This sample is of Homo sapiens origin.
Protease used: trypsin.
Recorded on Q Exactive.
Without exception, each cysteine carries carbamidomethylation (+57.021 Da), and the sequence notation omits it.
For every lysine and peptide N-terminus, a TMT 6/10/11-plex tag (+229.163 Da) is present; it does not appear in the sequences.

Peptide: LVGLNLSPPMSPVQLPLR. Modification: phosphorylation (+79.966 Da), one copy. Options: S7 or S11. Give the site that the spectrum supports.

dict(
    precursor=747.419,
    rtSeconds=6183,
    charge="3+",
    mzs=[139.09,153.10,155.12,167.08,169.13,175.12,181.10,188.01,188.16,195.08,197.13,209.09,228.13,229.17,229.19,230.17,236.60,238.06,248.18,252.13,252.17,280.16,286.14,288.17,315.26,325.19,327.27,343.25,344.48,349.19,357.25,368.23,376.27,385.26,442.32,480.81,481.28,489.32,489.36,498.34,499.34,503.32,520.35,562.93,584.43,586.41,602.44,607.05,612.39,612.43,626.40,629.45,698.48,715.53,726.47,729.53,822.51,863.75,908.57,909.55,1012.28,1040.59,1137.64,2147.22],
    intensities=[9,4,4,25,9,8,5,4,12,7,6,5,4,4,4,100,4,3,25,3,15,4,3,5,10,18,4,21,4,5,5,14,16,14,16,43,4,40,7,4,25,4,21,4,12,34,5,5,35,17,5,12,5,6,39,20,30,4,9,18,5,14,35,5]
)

The evidence from y9 at 1040.59 and y10 at 1137.64 fits S7 and not S11. The position is S7, as in LVGLNLS(ph)PPMSPVQLPLR.

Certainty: firm, 99%
Annotation: y1 = 175.12, whole tag = 230.17, a1 = 315.26, int PVQ = 325.19, b1 = 343.25, y3-NH3 = 368.23, y3 = 385.26, b2 = 442.32, y4 = 498.34, b3 = 499.34, a4 = 584.43, b4 = 612.43, y5 = 626.40, a5 = 698.48, b5 = 726.47, y7 = 822.51, b7-H3PO4 = 908.57, y8 = 909.55, y9 = 1040.59, y10 = 1137.64